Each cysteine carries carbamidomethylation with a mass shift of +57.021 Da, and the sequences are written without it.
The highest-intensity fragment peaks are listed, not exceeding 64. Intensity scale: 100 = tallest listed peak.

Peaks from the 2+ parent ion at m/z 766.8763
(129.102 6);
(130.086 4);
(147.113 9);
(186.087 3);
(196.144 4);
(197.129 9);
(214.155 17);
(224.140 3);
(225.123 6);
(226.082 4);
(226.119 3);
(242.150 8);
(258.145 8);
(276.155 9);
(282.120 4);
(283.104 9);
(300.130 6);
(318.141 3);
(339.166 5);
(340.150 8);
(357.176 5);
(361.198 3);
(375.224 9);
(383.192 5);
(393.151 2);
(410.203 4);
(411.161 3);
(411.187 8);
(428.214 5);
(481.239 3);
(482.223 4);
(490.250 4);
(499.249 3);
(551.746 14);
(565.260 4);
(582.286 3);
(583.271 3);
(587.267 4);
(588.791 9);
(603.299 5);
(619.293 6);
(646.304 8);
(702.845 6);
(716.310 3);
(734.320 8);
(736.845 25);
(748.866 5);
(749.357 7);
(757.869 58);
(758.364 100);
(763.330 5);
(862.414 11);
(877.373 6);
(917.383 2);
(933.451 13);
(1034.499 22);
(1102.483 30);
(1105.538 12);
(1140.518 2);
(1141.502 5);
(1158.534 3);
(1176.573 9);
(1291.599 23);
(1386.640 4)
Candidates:
1) QLDAATAKDEDVEK, 99%
Molecular formula: C63H105N17O27
Intensity explained: 73%
Species: Candida albicans
Observed mass: 1531.738 Da
Order taken from the database: none
Assignments: 147.113 is y1; 276.155 is y2; 375.224 is y3; 490.250 is y4; 619.293 is y5; 734.320 is y6; 862.414 is y7; 933.451 is y8; 1034.499 is y9; 1105.538 is y10; 1176.573 is y11; 588.791 is y11²⁺; 1291.599 is y12; 646.304 is y12²⁺; 702.845 is y13²⁺; 242.150 is b2; 357.176 is b3; 428.214 is b4; 499.249 is b5; 1158.534 is b11; 1386.640 is b13; 129.102 is y1-H2O; 130.086 is y1-NH3; 258.145 is y2-H2O; 716.310 is y6-H2O; 224.140 is b2-H2O; 225.123 is b2-NH3; 339.166 is b3-H2O; 340.150 is b3-NH3; 410.203 is b4-H2O; 411.187 is b4-NH3; 481.239 is b5-H2O; 482.223 is b5-NH3; 582.286 is b6-H2O; 583.271 is b6-NH3; 1140.518 is b11-H2O; 1141.502 is b11-NH3; 214.155 is a2; 757.869 is p-H2O²⁺; 758.364 is p-NH3²⁺

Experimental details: Material from Candida albicans was analysed. Sample details: strain: SC5314; material: biofilm-derived extracellular vesicles; medium: RPMI 1640 with HEPES; time: 48 h biofilm growth. Proteins were proteolysed with trypsin. The instrument used was Q Exactive HF.